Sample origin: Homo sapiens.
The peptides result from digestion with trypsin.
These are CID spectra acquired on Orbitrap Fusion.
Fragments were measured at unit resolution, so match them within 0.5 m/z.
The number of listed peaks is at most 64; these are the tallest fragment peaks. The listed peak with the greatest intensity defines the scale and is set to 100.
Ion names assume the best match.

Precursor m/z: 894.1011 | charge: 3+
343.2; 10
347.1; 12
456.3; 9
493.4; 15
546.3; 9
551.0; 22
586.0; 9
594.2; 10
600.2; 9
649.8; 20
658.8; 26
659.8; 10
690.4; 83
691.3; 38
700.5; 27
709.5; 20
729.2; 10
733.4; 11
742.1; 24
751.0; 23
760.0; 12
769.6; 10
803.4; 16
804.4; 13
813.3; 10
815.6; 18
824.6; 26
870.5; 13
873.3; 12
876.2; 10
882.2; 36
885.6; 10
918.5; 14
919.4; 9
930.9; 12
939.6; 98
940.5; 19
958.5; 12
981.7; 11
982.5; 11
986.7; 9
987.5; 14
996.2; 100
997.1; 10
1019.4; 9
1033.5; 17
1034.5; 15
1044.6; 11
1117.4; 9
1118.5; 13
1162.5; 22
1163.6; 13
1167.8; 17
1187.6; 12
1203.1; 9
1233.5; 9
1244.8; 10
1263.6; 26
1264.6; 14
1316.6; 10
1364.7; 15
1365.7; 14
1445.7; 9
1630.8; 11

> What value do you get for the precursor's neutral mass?
Taking the proton mass 1.00728 off the m/z and then multiplying by 3 gives 2679.281 Da.

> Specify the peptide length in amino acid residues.
It has 21 residues.

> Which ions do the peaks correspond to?
b1 (343.2), y3 (347.1), b6²⁺ (493.4), b7²⁺ (551.0), b8²⁺ (594.2), b9²⁺ (658.8), y6 (690.4), y6 M+1 (691.3), b10-H2O²⁺ (700.5), b10²⁺ (709.5), b4 (733.4), b11-H2O²⁺ (751.0), b11²⁺ (760.0), y7 (803.4), b12-H2O²⁺ (815.6), b12²⁺ (824.6), b5 (870.5), b13²⁺ (882.2), y8 (918.5), y8 M+1 (919.4), b14²⁺ (939.6), b15²⁺ (996.2), y9 (1033.5), b16²⁺ (1044.6), b17²⁺ (1118.5), y10 (1162.5), y10 M+1 (1163.6), b18²⁺ (1167.8), b8 (1187.6), b19²⁺ (1203.1), b20-H2O²⁺ (1244.8), y11 (1263.6), y11 M+1 (1264.6), b9 (1316.6), y12 (1364.7), y12 M+1 (1365.7)

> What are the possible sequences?
(tmt)-LVYQHDDSETTEDDIPFVATR
Reliability: 99%
Not ruled out: none

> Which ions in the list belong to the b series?
b1, b4, b5, b6, b7, b8, b9, b10, b11, b12, b13, b14, b15, b16, b17, b18 and b19.

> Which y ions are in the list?
y3, y6, y7, y8, y9, y10, y11 and y12.

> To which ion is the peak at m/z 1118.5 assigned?
The peak at m/z 1118.5 is assigned to b17²⁺, which represents the first 17 residues (LVYQHDDSETTEDDIPF), charge 2+.

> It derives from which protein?
Chondroitin sulfate proteoglycan 4 (CSPG4, Q6UVK1), residues 970 to 990.